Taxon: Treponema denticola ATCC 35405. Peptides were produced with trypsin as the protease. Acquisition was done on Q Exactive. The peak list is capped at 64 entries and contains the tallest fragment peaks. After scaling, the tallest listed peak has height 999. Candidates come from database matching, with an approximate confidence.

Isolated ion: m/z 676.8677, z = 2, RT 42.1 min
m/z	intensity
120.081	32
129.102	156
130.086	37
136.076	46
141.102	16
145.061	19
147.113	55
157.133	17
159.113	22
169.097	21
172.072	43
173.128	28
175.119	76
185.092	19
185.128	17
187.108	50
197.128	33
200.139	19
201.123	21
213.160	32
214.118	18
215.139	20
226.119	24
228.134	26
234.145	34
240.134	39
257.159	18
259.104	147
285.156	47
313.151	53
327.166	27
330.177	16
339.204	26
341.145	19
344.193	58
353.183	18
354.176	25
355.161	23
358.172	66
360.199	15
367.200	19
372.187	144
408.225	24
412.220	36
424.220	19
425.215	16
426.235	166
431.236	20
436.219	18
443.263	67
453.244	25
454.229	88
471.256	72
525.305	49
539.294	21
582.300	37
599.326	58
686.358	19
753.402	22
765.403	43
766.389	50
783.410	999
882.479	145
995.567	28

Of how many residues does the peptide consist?
14 residues in total.

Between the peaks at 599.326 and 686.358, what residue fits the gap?
It works out to 87.032, which fits serine (S) (residue mass 87.032).

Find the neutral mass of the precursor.
The calculation (m/z − 1.00728) × 2 returns 1351.721 Da.

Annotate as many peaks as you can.
y1 = 175.119, y3 = 360.199, y4 = 431.236, y6 = 599.326, y7 = 686.358, y8 = 783.410, y9 = 882.479, y10 = 995.567, b2 = 187.108, b4 = 358.172, b5 = 471.256, y6-NH3 = 582.300, y8-H2O = 765.403, y8-NH3 = 766.389, b2-H2O = 169.097, b3-H2O = 226.119, b4-NH3 = 341.145, b5-H2O = 453.244, b5-NH3 = 454.229, a2 = 159.113, a4 = 330.177, a5 = 443.263, int SG = 145.061, int GN = 172.072, int PS = 185.092, int VP = 197.128, int NL-CO = 200.139, int LV = 213.160, int NL = 228.134, int PAA = 240.134, int SGN = 259.104, int GNL = 285.156, int SPAA = 327.166, int PSPA = 353.183, int SGNL = 372.187, int PSPAA = 424.220, int PAAGQ = 425.215

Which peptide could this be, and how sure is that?
VSGNLVPSPAAGQR, 99%

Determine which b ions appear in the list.
b2, b4 and b5.